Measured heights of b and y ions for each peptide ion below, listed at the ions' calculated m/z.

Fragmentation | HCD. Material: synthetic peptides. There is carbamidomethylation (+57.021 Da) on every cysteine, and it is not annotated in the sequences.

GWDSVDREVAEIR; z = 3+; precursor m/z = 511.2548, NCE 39
175.119, 44% "y1" | 244.108, 37% "b2" | 288.203, 94% "y2" | 359.135, 3% "b3" | 417.246, 5% "y3"
436.751, 38% "y7 2+" | 488.283, 20% "y4" | 494.265, 9% "y8 2+" | 543.799, 10% "y9 2+" | 587.315, 76% "y10 2+"
644.828, 100% "y11 2+" | 716.394, 16% "y6" | 945.406, 1% "b8" | 1115.512, 1% "b10"

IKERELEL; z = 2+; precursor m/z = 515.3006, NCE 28
132.102, 22% "y1" | 242.186, 8% "b2" | 261.145, 4% "y2" | 371.229, 12% "b3" | 385.232, 7% "b6 2+"
449.753, 78% "b7 2+" | 458.759, 85% "y7 2+" | 656.373, 12% "b5" | 659.372, 11% "y5" | 769.457, 27% "b6"
788.415, 100% "y6" | 898.499, 37% "b7" | 916.510, 41% "y7"

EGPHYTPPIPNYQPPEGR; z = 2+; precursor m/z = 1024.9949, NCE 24
175.119, 2% "y1" | 421.183, 6% "b4" | 555.289, 28% "y5" | 584.246, 24% "b5" | 682.852, 5% "y12 2+"
683.347, 4% "y6" | 685.294, 56% "b6" | 931.963, 10% "y16 2+" | 960.474, 18% "y17 2+" | 992.484, 16% "b9"
1057.506, 24% "y9" | 1267.643, 5% "y11" | 1364.696, 100% "y12" | 1366.643, 2% "b12" | 1465.743, 27% "y13"
1494.701, 11% "b13" | 1628.807, 9% "y14"

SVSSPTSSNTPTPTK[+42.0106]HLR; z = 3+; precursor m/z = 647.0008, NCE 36
175.119, 10% "y1" | 187.108, 42% "b2" | 274.140, 5% "b3" | 288.203, 4% "y2" | 397.238, 20% "y6 2+"
425.262, 9% "y3" | 496.288, 10% "y8 2+" | 595.367, 5% "y4" | 647.349, 42% "y11 2+" | 690.865, 4% "y12 2+"
696.415, 4% "y5" | 789.915, 14% "y14 2+" | 793.468, 50% "y6" | 876.947, 4% "y16 2+" | 894.516, 9% "y7"
991.568, 100% "y8" | 1092.616, 15% "y9" | 1206.659, 16% "y10" | 1293.691, 8% "y11" | 1380.723, 9% "y12"

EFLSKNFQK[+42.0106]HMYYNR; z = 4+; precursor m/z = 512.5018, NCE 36
175.119, 21% "y1" | 289.162, 16% "y2" | 442.198, 28% "y6 2+" | 452.225, 28% "y3" | 524.258, 26% "y11 3+"
527.250, 21% "y7 2+" | 553.268, 34% "y12 3+" | 615.289, 84% "y4" | 664.814, 56% "y9 2+" | 721.835, 78% "y10 2+"
746.329, 100% "y5" | 785.883, 10% "y11 2+" | 829.399, 25% "y12 2+" | 883.388, 66% "y6" | 1053.493, 12% "y7"
1181.552, 19% "y8"

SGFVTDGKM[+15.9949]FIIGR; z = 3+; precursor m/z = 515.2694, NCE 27
145.061, 8% "b2" | 175.119, 3% "y1" | 232.140, 6% "y2" | 292.129, 33% "b3" | 345.224, 19% "y3"
376.710, 1% "y6 2+" | 391.198, 5% "b4" | 458.309, 6% "y4" | 469.268, 20% "y8 2+" | 470.216, 1% "b9 2+"
492.245, 1% "b5" | 526.781, 16% "y9 2+" | 577.305, 100% "y10 2+" | 605.377, 7% "y5" | 626.840, 70% "y11 2+"
700.374, 18% "y12 2+" | 728.884, 10% "y13 2+" | 752.412, 5% "y6" | 792.389, 1% "b8" | 939.424, 1% "b9"
1086.492, 2% "b10"

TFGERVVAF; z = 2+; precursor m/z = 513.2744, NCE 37
166.086, 35% "y1" | 237.123, 12% "y2" | 249.123, 7% "b2" | 296.148, 1% "b5 2+" | 591.289, 12% "b5"
591.361, 3% "y5" | 690.357, 11% "b6" | 720.404, 4% "y6" | 777.425, 100% "y7" | 789.425, 11% "b7"
860.462, 8% "b8" | 924.494, 12% "y8"

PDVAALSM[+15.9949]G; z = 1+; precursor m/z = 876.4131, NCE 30
213.087, 36% "b2" | 223.075, 17% "y2" | 310.107, 32% "y3" | 312.155, 59% "b3" | 383.193, 47% "b4"
423.191, 13% "y4" | 454.230, 100% "b5" | 494.228, 13% "y5" | 565.265, 6% "y6" | 567.314, 35% "b6"
654.346, 13% "b7" | 664.333, 2% "y7" | 801.381, 3% "b8"

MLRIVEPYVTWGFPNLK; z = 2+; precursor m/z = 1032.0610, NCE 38
147.113, 17% "y1" | 245.132, 10% "b2" | 260.197, 31% "y2" | 374.240, 18% "y3" | 401.233, 15% "b3"
471.293, 100% "y4" | 501.776, 3% "b8 2+" | 514.317, 5% "b4" | 551.310, 7% "b9 2+" | 601.834, 7% "b10 2+"
613.385, 11% "b5" | 618.361, 8% "y5" | 675.382, 13% "y6" | 723.384, 2% "b12 2+" | 742.428, 60% "b6"
861.462, 5% "y7" | 962.509, 7% "y8" | 1002.544, 31% "b8" | 1101.613, 21% "b9" | 1202.660, 23% "b10"
1321.694, 3% "y11" | 1388.740, 6% "b11" | 1445.761, 23% "b12" | 1592.829, 13% "b13"

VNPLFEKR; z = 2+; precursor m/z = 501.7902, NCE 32
175.119, 24% "y1" | 214.119, 25% "b2" | 303.214, 19% "y2" | 311.171, 2% "b3" | 346.708, 4% "y5 2+"
395.235, 71% "y6 2+" | 432.257, 7% "y3" | 452.256, 11% "y7 2+" | 579.325, 47% "y4" | 692.409, 26% "y5"
789.462, 100% "y6" | 903.505, 5% "y7"

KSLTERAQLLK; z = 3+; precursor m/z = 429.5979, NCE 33
147.113, 63% "y1" | 216.134, 3% "b2" | 260.197, 23% "y2" | 329.218, 1% "b3" | 364.742, 2% "y6 2+"
373.281, 5% "y3" | 429.264, 3% "y7 2+" | 430.266, 2% "b4" | 457.756, 27% "b8 2+" | 479.788, 15% "y8 2+"
514.298, 15% "b9 2+" | 536.330, 23% "y9 2+" | 559.309, 2% "b5" | 570.840, 9% "b10 2+" | 572.377, 4% "y5"
579.846, 100% "y10 2+" | 728.478, 3% "y6" | 857.520, 6% "y7" | 914.505, 11% "b8" | 958.568, 21% "y8"
1027.589, 5% "b9"

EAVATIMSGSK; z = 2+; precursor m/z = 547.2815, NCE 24
147.113, 3% "y1" | 201.087, 39% "b2" | 234.145, 2% "y2" | 291.166, 5% "y3" | 300.155, 19% "b3"
362.189, 3% "y7 2+" | 371.193, 6% "b4" | 378.198, 15% "y4" | 397.707, 6% "y8 2+" | 447.242, 9% "y9 2+"
472.240, 3% "b5" | 482.760, 2% "y10 2+" | 509.239, 44% "y5" | 622.323, 53% "y6" | 723.371, 91% "y7"
794.408, 100% "y8" | 893.476, 36% "y9" | 964.513, 3% "y10"